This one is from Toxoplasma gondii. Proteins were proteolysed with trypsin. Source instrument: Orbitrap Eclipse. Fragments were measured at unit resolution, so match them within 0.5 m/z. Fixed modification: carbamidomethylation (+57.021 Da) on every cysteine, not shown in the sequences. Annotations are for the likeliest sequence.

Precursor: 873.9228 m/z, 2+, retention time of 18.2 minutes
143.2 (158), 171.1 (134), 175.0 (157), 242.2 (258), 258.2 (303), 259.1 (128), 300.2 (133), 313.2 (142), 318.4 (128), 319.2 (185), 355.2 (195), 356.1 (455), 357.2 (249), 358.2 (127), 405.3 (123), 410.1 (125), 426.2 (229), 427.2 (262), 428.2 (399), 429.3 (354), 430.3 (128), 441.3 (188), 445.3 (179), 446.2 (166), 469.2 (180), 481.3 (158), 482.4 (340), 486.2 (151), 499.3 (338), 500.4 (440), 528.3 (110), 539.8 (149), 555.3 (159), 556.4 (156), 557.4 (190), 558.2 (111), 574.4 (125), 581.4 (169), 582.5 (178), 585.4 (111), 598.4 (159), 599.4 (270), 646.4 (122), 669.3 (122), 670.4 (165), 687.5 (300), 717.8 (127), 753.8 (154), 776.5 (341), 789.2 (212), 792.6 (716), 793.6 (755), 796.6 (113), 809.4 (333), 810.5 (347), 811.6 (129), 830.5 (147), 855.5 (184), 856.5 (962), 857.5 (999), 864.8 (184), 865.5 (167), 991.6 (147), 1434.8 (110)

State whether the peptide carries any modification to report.
No, there is none to report.

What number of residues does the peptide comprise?
16 residues.

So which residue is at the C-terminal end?
The residue is lysine (K).

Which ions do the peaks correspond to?
499.3 b6
258.2 y2-18
599.4 a7
242.2 b3
855.5 b9
864.8 prec-18^2
143.2 a2
481.3 b6-18
991.6 y8
313.2 b4
171.1 b2
717.8 y12^2
405.3 y3
1434.8 y12

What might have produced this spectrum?
VAAAGEQEVEKTEEEK (prob. 99%)

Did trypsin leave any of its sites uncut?
Cleavage was missed after K11, for a total of 1.

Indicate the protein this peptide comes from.
Hyaluronan/mRNA-binding protein domain-containing protein (TGME49_321680, S8FEP1), residues 191 to 206.

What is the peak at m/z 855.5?
m/z 855.5 is labelled b9, which refers to the first 9 residues (VAAAGEQEV), charge 1+.